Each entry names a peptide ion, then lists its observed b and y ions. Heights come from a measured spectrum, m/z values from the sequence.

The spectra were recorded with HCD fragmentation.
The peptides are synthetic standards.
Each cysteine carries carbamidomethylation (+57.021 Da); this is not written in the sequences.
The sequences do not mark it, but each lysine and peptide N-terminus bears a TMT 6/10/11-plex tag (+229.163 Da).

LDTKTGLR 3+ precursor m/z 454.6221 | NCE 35
175.119	100	y1
288.203	3	y2
343.254	12	b1
345.224	4	y3
402.269	3	y5^2+
446.272	8	y4
452.793	84	y6^2+
458.281	55	b2
458.797	29	b4^2+
509.321	15	b5^2+
510.306	27	y7^2+
537.832	87	b6^2+
559.329	5	b3
594.374	53	b7^2+
1019.605	3	y7

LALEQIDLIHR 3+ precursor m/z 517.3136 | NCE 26
156.593	2	y2^2+
175.119	11	y1
213.135	2	y3^2+
269.677	9	y4^2+
312.178	19	y2
327.190	12	y5^2+
343.254	3	b1
383.732	15	y6^2+
414.291	22	b2
425.262	27	y3
447.761	6	y7^2+
527.375	58	b3
538.346	28	y4
653.373	100	y5
656.418	59	b4
688.411	4	b10^2+
766.457	40	y6
784.477	68	b5
894.516	9	y7
897.561	4	b6
1012.588	12	b7
1023.558	1	y8
1125.672	4	b8
1238.756	2	b9

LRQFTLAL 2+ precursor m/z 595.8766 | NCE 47
132.102	100	y1
203.139	54	y2
343.254	66	b1
387.745	38	b4^2+
438.269	70	b5^2+
494.811	24	b6^2+
499.355	84	b2
530.329	4	b7^2+
627.414	10	b3
774.482	12	b4
875.530	24	b5
988.614	6	b6

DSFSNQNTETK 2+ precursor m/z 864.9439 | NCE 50
345.197	100	b1
376.276	31	y1
432.229	62	b2
477.323	19	y2
579.298	23	b3
606.366	5	y3
649.333	3	y9^2+
666.330	15	b4
707.414	5	y4
780.373	12	b5
821.457	2	y5
908.431	4	b6
1022.474	3	b7

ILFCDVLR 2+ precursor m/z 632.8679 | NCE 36
175.119	58	y1
288.203	7	y2
343.254	39	b1
387.271	77	y3
456.338	30	b2
502.298	4	y4
603.407	22	b3
662.329	7	y5
763.437	6	b4
809.397	19	y6
878.464	100	b5
922.482	47	y7
977.533	30	b6
1090.617	13	b7

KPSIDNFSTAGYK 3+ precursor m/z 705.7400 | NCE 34
270.173	2	y2^2+
294.218	15	b1^2+
342.744	2	b2^2+
376.276	47	y1
386.260	17	b3^2+
442.802	9	b4^2+
500.316	100	b5^2+
539.339	20	y2
557.337	62	b6^2+
587.428	42	b1
596.361	59	y3
630.871	19	b7^2+
667.398	37	y4
674.387	16	b8^2+
768.445	25	y5
771.513	6	b3
855.477	31	y6
999.624	9	b5
1002.546	8	y7
1113.667	12	b6
1116.589	8	y8
1231.616	4	y9
1260.735	2	b7
1528.785	7	y12

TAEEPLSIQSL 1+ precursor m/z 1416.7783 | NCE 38
132.102	2	y1
331.218	29	b1
347.193	3	y3
402.255	34	b2
531.298	86	b3
660.340	100	b4
757.393	34	b5
870.477	30	b6
957.509	28	b7
1070.593	5	b8
1198.652	3	b9

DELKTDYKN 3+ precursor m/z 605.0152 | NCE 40
345.197	40	b1
472.794	7	b4^2+
474.240	36	b2
490.319	12	y2
580.832	100	b6^2+
587.324	14	b3
613.861	7	y6^2+
653.382	43	y3
662.363	7	b7^2+
734.924	12	y8^2+
768.409	7	y4
869.457	10	y5
1160.656	5	b6